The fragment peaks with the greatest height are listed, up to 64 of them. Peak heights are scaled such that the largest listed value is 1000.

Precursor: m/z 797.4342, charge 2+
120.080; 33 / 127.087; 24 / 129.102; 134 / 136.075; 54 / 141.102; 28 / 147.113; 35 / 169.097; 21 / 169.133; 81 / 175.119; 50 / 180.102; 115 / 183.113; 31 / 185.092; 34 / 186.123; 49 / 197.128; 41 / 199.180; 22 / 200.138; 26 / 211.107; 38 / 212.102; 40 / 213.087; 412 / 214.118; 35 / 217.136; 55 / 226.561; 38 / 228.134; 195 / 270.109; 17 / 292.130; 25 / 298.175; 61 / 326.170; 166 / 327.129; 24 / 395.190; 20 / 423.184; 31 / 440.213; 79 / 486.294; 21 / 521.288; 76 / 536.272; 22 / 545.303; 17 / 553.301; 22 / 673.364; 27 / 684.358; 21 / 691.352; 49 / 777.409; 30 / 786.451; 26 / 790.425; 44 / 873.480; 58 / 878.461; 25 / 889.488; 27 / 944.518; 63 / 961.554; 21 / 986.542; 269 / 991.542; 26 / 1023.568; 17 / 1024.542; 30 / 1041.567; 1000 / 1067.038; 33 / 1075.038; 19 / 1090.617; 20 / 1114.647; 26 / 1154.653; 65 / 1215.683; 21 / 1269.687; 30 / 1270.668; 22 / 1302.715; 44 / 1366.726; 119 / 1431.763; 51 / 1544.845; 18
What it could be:
* INPDIPASLQEQIR - confident
Modified residues: none; Formula: C69H116N20O23; Monoisotopic mass: 1592.8522 Da; Backbone bonds with an ion: 10 of 13; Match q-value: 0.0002; Taxon: Fervidobacterium pennivorans
Peak labels:
- int PA-CO, 141.102
- int PA, 169.097
- y1, 175.119
- int PD-CO, 185.092
- a2, 200.138
- b2-NH3, 211.107
- int NP, 212.102
- int PD, 213.087
- b2, 228.134
- int PDI, 326.170
- int NPD, 327.129
- b4-NH3, 423.184
- b4, 440.213
- y9++, 521.288
- b5-NH3, 536.272
- y4, 545.303
- b5, 553.301
- y5, 673.364
- y6, 786.451
- y7, 873.480
- y8, 944.518
- y9-H2O, 1023.568
- y9-NH3, 1024.542
- y9, 1041.567
- y10, 1154.653
- y11, 1269.687
- y12, 1366.726
Probable co-eluting peptide: LMGPDSTM[+15.9949]IESTKPVVSVC[+57.0215]AVR [z=3] - y6 691.352, y7 790.425, y8 889.488, y9 986.542, y10 1114.647, y11 1215.683, y12 1302.715, y13 1431.763, y14 1544.845

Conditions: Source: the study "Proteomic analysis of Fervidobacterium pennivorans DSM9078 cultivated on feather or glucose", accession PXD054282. Sample: Fervidobacterium pennivorans DSM 9078. The sample: strain: DSM 9078; genome: CP003260. Proteins were digested with trypsin. MS/MS acquired on Orbitrap Exploris 480.